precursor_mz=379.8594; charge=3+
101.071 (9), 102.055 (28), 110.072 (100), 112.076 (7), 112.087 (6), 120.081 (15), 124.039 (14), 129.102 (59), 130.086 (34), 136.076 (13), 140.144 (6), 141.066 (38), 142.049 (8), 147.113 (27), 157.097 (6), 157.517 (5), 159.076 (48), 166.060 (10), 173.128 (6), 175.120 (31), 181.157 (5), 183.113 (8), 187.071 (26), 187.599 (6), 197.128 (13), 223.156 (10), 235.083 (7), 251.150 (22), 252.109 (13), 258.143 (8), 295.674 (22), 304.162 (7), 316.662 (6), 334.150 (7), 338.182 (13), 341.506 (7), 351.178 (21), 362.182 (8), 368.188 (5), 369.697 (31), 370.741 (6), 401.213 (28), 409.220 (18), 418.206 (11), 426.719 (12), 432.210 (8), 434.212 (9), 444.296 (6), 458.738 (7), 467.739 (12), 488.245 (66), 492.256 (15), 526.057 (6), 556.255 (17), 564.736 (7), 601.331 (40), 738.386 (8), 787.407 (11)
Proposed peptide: GEVNHISPER (99%)
Elemental formula: C47H76N16O17; Explained intensity: 55%; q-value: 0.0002; Neutral mass: 1136.556 Da
Fragment assignments: 175.120 -> y1; 304.162 -> y2; 401.213 -> y3; 488.245 -> y4; 601.331 -> y5; 738.386 -> y6; 369.697 -> y6++; 426.719 -> y7++; 187.071 -> b2; 418.206 -> y7-NH3++; 467.739 -> y8-NH3++; 316.662 -> b6-H2O++; 159.076 -> a2; 258.143 -> a3; 223.156 -> int(HI-CO); 251.150 -> int(HI); 252.109 -> int(NH); 338.182 -> int(HIS); 351.178 -> int(VNH); 102.055 -> imm E; 110.072 -> imm H; 112.087 -> imm R-NH3

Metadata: The proteins were cleaved with trypsin. These are HCD spectra.